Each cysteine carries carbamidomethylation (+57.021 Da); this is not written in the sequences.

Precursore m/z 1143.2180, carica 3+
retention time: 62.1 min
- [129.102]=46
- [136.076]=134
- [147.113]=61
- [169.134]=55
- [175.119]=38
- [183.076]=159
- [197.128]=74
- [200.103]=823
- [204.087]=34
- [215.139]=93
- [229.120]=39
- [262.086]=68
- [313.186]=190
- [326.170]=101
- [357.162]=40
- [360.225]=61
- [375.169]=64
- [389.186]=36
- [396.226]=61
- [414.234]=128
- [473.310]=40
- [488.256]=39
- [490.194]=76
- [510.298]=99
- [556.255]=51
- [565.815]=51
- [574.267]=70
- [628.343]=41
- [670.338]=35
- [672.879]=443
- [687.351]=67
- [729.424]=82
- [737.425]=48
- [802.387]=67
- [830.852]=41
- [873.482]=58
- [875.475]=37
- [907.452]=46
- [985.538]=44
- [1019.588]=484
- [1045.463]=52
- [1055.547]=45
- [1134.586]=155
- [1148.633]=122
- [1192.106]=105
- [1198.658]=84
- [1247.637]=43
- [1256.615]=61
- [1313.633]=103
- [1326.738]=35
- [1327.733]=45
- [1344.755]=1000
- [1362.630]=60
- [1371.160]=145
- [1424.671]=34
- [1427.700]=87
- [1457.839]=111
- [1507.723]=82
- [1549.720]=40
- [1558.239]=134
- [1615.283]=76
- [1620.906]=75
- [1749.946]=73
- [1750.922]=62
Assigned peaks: 129.102 y1-H2O+ | 136.076 Imm-Y | 147.113 y1+ | 169.134 int PV-CO | 183.076 b2-NH3+ | 197.128 int PV | 200.103 b2+ | 215.139 int IT | 229.120 int LD | 262.086 int TC | 313.186 b3+ | 326.170 int PVE | 357.162 int ITC-H2O | 360.225 y3+ | 375.169 int ITC | 396.226 b4-H2O+ | 414.234 b4+ | 473.310 y4+ | 488.256 int ITCL | 490.194 int TCLD | 510.298 y9++ | 556.255 b5-H2O+ | 565.815 y10-H2O++ | 574.267 b5+ | 672.879 y12++ | 687.351 b6+ | 729.424 y13++ | 737.425 y6+ | 802.387 b7+ | 875.475 y15++ | 1019.588 y9+ | 1045.463 b9+ | 1055.547 y18++ | 1134.586 y20++ | 1148.633 y10+ | 1192.106 y21++ | 1256.615 y22++ | 1313.633 y23++ | 1326.738 y12-H2O+ | 1327.733 y12-NH3+ | 1344.755 y12+ | 1362.630 y24-NH3++ | 1371.160 y24++ | 1427.700 y25++ | 1457.839 y13+ | 1507.723 y26++ | 1549.720 y27-NH3++ | 1558.239 y27++ | 1620.906 y14+ | 1749.946 y15+
Best hit: AQITCLDNEDGTCTVEYLPVEPGKYTINVK
How sure: 0.99
Modifications: only the fixed ones
Calculated monoisotopic mass: 3426.6323 Da
Precursor error: -0.0 ppm
Matched intensity: 90%
Cleavages seen: 20 of 29
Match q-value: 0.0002
Source protein: Filamin-A (Flna, A0A2B4S6V6)
Species: Stylophora pistillata
Observed mass: 3426.632 Da
Residues the ladder does not order: A1-Q2, G11-T12, C13-V15, P19-V20, P22-K24, Y25-T26, N28-V29

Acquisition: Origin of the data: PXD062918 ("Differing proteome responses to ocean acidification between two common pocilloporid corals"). Sample source (organism): Stylophora pistillata. Experimental condition: material: whole body tissue; treatment: seawater pCO2 ~940 ppm; time: 62 days; medium: seawater at 28 C; method: Q Exactive HF, label-free. The sample was digested using trypsin. Fragmentation technique: HCD.